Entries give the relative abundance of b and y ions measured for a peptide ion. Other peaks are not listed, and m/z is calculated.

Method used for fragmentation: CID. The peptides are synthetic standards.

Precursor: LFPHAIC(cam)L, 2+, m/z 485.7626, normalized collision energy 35
mz:261.160; abundance:33; ion:b2
mz:292.133; abundance:27; ion:y2
mz:355.686; abundance:14; ion:y6^2+
mz:358.213; abundance:5; ion:b3
mz:405.217; abundance:8; ion:y3
mz:420.215; abundance:57; ion:b7^2+
mz:429.221; abundance:7; ion:y7^2+
mz:476.254; abundance:32; ion:y4
mz:495.271; abundance:2; ion:b4
mz:566.309; abundance:4; ion:b5
mz:613.313; abundance:2; ion:y5
mz:679.393; abundance:30; ion:b6
mz:710.365; abundance:100; ion:y6
mz:839.423; abundance:16; ion:b7
mz:857.434; abundance:2; ion:y7

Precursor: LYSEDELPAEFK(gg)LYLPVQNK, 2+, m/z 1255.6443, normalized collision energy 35
mz:389.214; abundance:1; ion:y3
mz:488.283; abundance:2; ion:y4
mz:585.336; abundance:57; ion:y5
mz:608.256; abundance:3; ion:b5
mz:698.420; abundance:21; ion:y6
mz:737.299; abundance:3; ion:b6
mz:825.406; abundance:2; ion:b13^2+
mz:830.956; abundance:7; ion:y13^2+
mz:850.383; abundance:10; ion:b7
mz:861.483; abundance:16; ion:y7
mz:887.499; abundance:3; ion:y14^2+
mz:906.938; abundance:2; ion:b14^2+
mz:952.020; abundance:1; ion:y15^2+
mz:963.480; abundance:7; ion:b15^2+
mz:974.567; abundance:16; ion:y8
mz:1009.533; abundance:4; ion:y16^2+
mz:1018.473; abundance:4; ion:b9
mz:1074.055; abundance:2; ion:y17^2+
mz:1117.571; abundance:2; ion:y18^2+
mz:1147.515; abundance:5; ion:b10
mz:1182.592; abundance:1; ion:b19^2+
mz:1199.102; abundance:12; ion:y19^2+
mz:1216.705; abundance:11; ion:y9
mz:1294.584; abundance:5; ion:b11
mz:1363.773; abundance:17; ion:y10
mz:1492.816; abundance:9; ion:y11
mz:1536.722; abundance:8; ion:b12
mz:1563.853; abundance:4; ion:y12
mz:1649.806; abundance:10; ion:b13
mz:1660.906; abundance:100; ion:y13
mz:1773.990; abundance:10; ion:y14
mz:1812.869; abundance:9; ion:b14
mz:1903.032; abundance:3; ion:y15
mz:1925.953; abundance:30; ion:b15

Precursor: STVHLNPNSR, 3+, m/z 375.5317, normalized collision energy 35
mz:189.087; abundance:13; ion:b2
mz:237.127; abundance:44; ion:y4^2+
mz:262.151; abundance:5; ion:y2
mz:326.674; abundance:11; ion:b6^2+
mz:350.690; abundance:2; ion:y6^2+
mz:419.220; abundance:5; ion:y7^2+
mz:425.214; abundance:2; ion:b4
mz:468.754; abundance:100; ion:y8^2+
mz:473.247; abundance:20; ion:y4
mz:519.278; abundance:7; ion:y9^2+
mz:652.341; abundance:11; ion:b6

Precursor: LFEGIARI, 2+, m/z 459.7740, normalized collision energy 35
mz:261.160; abundance:48; ion:b2
mz:288.203; abundance:7; ion:y2
mz:359.240; abundance:27; ion:y3
mz:390.202; abundance:16; ion:b3
mz:394.227; abundance:27; ion:b7^2+
mz:403.232; abundance:9; ion:y7^2+
mz:447.224; abundance:5; ion:b4
mz:472.324; abundance:7; ion:y4
mz:529.346; abundance:38; ion:y5
mz:560.308; abundance:12; ion:b5
mz:631.345; abundance:3; ion:b6
mz:658.388; abundance:100; ion:y6
mz:787.446; abundance:13; ion:b7
mz:805.457; abundance:7; ion:y7

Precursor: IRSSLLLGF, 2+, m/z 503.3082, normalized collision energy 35
mz:166.086; abundance:22; ion:y1
mz:223.108; abundance:53; ion:y2
mz:270.192; abundance:3; ion:b2
mz:336.192; abundance:27; ion:y3
mz:392.258; abundance:7; ion:b7^2+
mz:420.769; abundance:27; ion:b8^2+
mz:444.257; abundance:1; ion:b4
mz:449.276; abundance:7; ion:y4
mz:557.341; abundance:10; ion:b5
mz:670.425; abundance:48; ion:b6
mz:736.424; abundance:3; ion:y7
mz:783.509; abundance:100; ion:b7
mz:840.530; abundance:35; ion:b8

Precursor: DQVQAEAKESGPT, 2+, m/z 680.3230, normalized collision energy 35
mz:217.118; abundance:19; ion:y2
mz:244.093; abundance:37; ion:b2
mz:274.140; abundance:16; ion:y3
mz:343.161; abundance:36; ion:b3
mz:345.177; abundance:2; ion:y7^2+
mz:361.172; abundance:9; ion:y4
mz:471.220; abundance:17; ion:b4
mz:490.214; abundance:11; ion:y5
mz:500.241; abundance:8; ion:b9^2+
mz:509.246; abundance:6; ion:y10^2+
mz:542.257; abundance:33; ion:b5
mz:543.757; abundance:15; ion:b10^2+
mz:558.780; abundance:31; ion:y11^2+
mz:572.267; abundance:5; ion:b11^2+
mz:618.309; abundance:61; ion:y6
mz:620.794; abundance:16; ion:b12^2+
mz:622.810; abundance:10; ion:y12^2+
mz:671.299; abundance:49; ion:b6
mz:689.346; abundance:67; ion:y7
mz:742.337; abundance:36; ion:b7
mz:818.389; abundance:69; ion:y8
mz:870.432; abundance:10; ion:b8
mz:889.426; abundance:100; ion:y9
mz:999.474; abundance:39; ion:b9
mz:1017.485; abundance:58; ion:y10
mz:1086.506; abundance:45; ion:b10
mz:1116.553; abundance:26; ion:y11
mz:1143.528; abundance:50; ion:b11

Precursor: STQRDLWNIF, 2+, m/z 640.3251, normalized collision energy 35
mz:279.170; abundance:4; ion:y2
mz:393.213; abundance:3; ion:y3
mz:473.247; abundance:2; ion:b4
mz:501.244; abundance:18; ion:b8^2+
mz:546.285; abundance:2; ion:y8^2+
mz:557.786; abundance:100; ion:b9^2+
mz:579.293; abundance:6; ion:y4
mz:588.274; abundance:1; ion:b5
mz:701.358; abundance:9; ion:b6
mz:887.437; abundance:13; ion:b7
mz:1001.480; abundance:11; ion:b8
mz:1114.564; abundance:2; ion:b9

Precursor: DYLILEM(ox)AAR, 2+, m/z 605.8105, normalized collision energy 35
mz:175.119; abundance:3; ion:y1
mz:246.156; abundance:13; ion:y2
mz:279.098; abundance:20; ion:b2
mz:317.193; abundance:8; ion:y3
mz:392.182; abundance:48; ion:b3
mz:410.223; abundance:3; ion:y7^2+
mz:464.229; abundance:17; ion:y4
mz:466.765; abundance:17; ion:y8^2+
mz:505.266; abundance:50; ion:b4
mz:548.297; abundance:4; ion:y9^2+
mz:593.271; abundance:31; ion:y5
mz:618.350; abundance:17; ion:b5
mz:706.355; abundance:100; ion:y6
mz:747.392; abundance:10; ion:b6
mz:819.439; abundance:49; ion:y7
mz:894.428; abundance:7; ion:b7
mz:932.523; abundance:16; ion:y8
mz:965.465; abundance:19; ion:b8
mz:1036.502; abundance:24; ion:b9

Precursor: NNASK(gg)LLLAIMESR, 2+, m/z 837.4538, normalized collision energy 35
mz:262.151; abundance:11; ion:y2
mz:300.130; abundance:9; ion:b3
mz:387.162; abundance:3; ion:b4
mz:391.194; abundance:14; ion:y3
mz:522.234; abundance:71; ion:y4
mz:523.307; abundance:12; ion:y9^2+
mz:576.840; abundance:4; ion:b10^2+
mz:629.300; abundance:8; ion:b5
mz:635.318; abundance:63; ion:y5
mz:642.361; abundance:1; ion:b11^2+
mz:644.376; abundance:5; ion:y10^2+
mz:687.892; abundance:9; ion:y11^2+
mz:706.355; abundance:100; ion:y6
mz:706.882; abundance:24; ion:b12^2+
mz:723.411; abundance:21; ion:y12^2+
mz:742.384; abundance:20; ion:b6
mz:780.432; abundance:51; ion:y13^2+
mz:819.439; abundance:84; ion:y7
mz:855.468; abundance:18; ion:b7
mz:932.523; abundance:62; ion:y8
mz:968.552; abundance:42; ion:b8
mz:1039.589; abundance:28; ion:b9
mz:1045.607; abundance:54; ion:y9
mz:1152.674; abundance:39; ion:b10
mz:1283.714; abundance:13; ion:b11
mz:1287.745; abundance:12; ion:y10
mz:1374.777; abundance:25; ion:y11
mz:1412.757; abundance:9; ion:b12
mz:1445.814; abundance:5; ion:y12
mz:1499.789; abundance:2; ion:b13

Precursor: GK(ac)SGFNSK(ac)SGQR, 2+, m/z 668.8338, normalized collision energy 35
mz:228.134; abundance:23; ion:b2
mz:303.178; abundance:4; ion:y2
mz:315.166; abundance:17; ion:b3
mz:360.199; abundance:24; ion:y3
mz:372.188; abundance:4; ion:b4
mz:445.722; abundance:1; ion:b8^2+
mz:447.231; abundance:62; ion:y4
mz:483.244; abundance:3; ion:y8^2+
mz:519.256; abundance:16; ion:b5
mz:555.270; abundance:25; ion:y10^2+
mz:581.778; abundance:2; ion:b11^2+
mz:617.337; abundance:30; ion:y5
mz:633.299; abundance:12; ion:b6
mz:640.323; abundance:20; ion:y11^2+
mz:704.369; abundance:54; ion:y6
mz:720.331; abundance:7; ion:b7
mz:818.411; abundance:55; ion:y7
mz:890.437; abundance:16; ion:b8
mz:965.480; abundance:21; ion:y8
mz:977.469; abundance:9; ion:b9
mz:1022.501; abundance:47; ion:y9
mz:1034.490; abundance:8; ion:b10
mz:1109.533; abundance:100; ion:y10
mz:1162.549; abundance:12; ion:b11

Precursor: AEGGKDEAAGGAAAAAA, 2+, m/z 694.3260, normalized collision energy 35
mz:232.129; abundance:1; ion:y3
mz:258.108; abundance:1; ion:b3
mz:303.166; abundance:2; ion:y4
mz:374.203; abundance:2; ion:y5
mz:443.225; abundance:3; ion:b5
mz:502.262; abundance:3; ion:y7
mz:507.728; abundance:5; ion:b12^2+
mz:537.265; abundance:1; ion:y13^2+
mz:543.247; abundance:22; ion:b13^2+
mz:558.252; abundance:5; ion:b6
mz:559.283; abundance:10; ion:y8
mz:565.775; abundance:3; ion:y14^2+
mz:578.765; abundance:60; ion:b14^2+
mz:594.286; abundance:11; ion:y15^2+
mz:614.284; abundance:100; ion:b15^2+
mz:630.321; abundance:15; ion:y9
mz:649.802; abundance:80; ion:b16^2+
mz:658.807; abundance:9; ion:y16^2+
mz:687.294; abundance:3; ion:b7
mz:758.332; abundance:14; ion:b8
mz:829.369; abundance:21; ion:b9
mz:830.400; abundance:9; ion:y11
mz:886.390; abundance:4; ion:b10
mz:943.412; abundance:4; ion:b11
mz:945.427; abundance:1; ion:y12
mz:1014.449; abundance:7; ion:b12
mz:1085.486; abundance:10; ion:b13
mz:1156.523; abundance:10; ion:b14
mz:1187.565; abundance:3; ion:y15
mz:1227.560; abundance:2; ion:b15

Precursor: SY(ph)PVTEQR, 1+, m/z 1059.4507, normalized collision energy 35
mz:303.178; abundance:5; ion:y2
mz:331.069; abundance:1; ion:b2
mz:432.220; abundance:19; ion:y3
mz:527.190; abundance:5; ion:b4
mz:533.268; abundance:42; ion:y4
mz:628.238; abundance:4; ion:b5
mz:729.389; abundance:100; ion:y6
mz:757.280; abundance:2; ion:b6
mz:885.339; abundance:10; ion:b7
mz:972.419; abundance:8; ion:y7

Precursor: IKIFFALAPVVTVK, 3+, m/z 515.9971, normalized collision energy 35
mz:242.186; abundance:2; ion:b2
mz:321.713; abundance:53; ion:y6^2+
mz:347.229; abundance:4; ion:y3
mz:357.231; abundance:13; ion:y7^2+
mz:360.726; abundance:4; ion:b6^2+
mz:413.773; abundance:3; ion:y8^2+
mz:417.268; abundance:17; ion:b7^2+
mz:446.297; abundance:4; ion:y4
mz:449.292; abundance:1; ion:y9^2+
mz:452.786; abundance:44; ion:b8^2+
mz:501.313; abundance:9; ion:b9^2+
mz:502.339; abundance:7; ion:b4
mz:545.366; abundance:3; ion:y5
mz:600.381; abundance:2; ion:b11^2+
mz:642.419; abundance:100; ion:y6
mz:649.407; abundance:2; ion:b5
mz:650.905; abundance:3; ion:b12^2+
mz:652.902; abundance:2; ion:y12^2+
mz:700.439; abundance:2; ion:b13^2+
mz:713.456; abundance:14; ion:y7
mz:720.444; abundance:9; ion:b6
mz:826.540; abundance:4; ion:y8
mz:833.528; abundance:10; ion:b7
mz:904.565; abundance:15; ion:b8